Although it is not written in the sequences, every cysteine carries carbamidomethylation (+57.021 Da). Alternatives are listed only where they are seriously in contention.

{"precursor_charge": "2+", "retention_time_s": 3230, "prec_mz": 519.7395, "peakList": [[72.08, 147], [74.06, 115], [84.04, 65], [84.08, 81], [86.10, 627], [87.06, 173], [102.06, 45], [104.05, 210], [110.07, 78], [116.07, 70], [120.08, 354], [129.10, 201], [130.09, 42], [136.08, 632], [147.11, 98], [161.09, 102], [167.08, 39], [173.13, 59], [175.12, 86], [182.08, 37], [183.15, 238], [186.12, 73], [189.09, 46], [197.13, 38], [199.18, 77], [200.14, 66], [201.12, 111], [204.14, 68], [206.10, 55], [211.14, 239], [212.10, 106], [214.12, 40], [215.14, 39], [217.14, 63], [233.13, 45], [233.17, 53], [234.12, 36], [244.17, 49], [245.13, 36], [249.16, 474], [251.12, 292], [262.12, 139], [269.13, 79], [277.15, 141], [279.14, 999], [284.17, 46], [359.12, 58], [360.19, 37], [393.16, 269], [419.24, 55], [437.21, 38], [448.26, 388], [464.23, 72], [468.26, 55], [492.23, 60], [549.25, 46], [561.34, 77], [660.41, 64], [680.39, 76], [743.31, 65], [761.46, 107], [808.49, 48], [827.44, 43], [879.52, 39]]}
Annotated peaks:
  182.08 y1
  279.14 y2
  393.16 b3
  492.23 b4
  549.25 b5
  743.31 b7-NH3
  251.12 a2
  464.23 a4
  269.13 int(GPN)
  72.08 imm(V)
  87.06 imm(N)
  104.05 imm(M)
  120.08 imm(F)
  136.08 imm(Y)
Candidate peptides:
* MFNVGPNPY (98%)
PTMs: none; Molecular formula: C48H67N11O13S; Precursor error: +0.4 ppm; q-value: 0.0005; Protein: Spectrin alpha chain (PSYICH_LOCUS6512, A0A9P0G8J2); Protein positions: 2107-2115; Neutral mass: 1037.464 Da; Specificity: one end was not made by the enzyme

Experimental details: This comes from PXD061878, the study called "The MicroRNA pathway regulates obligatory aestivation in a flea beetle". Species: Psylliodes chrysocephalus. Sample conditions: material: whole body, adult females (pool of 4). The digestion used trypsin. Run on Q Exactive, fragmented with HCD.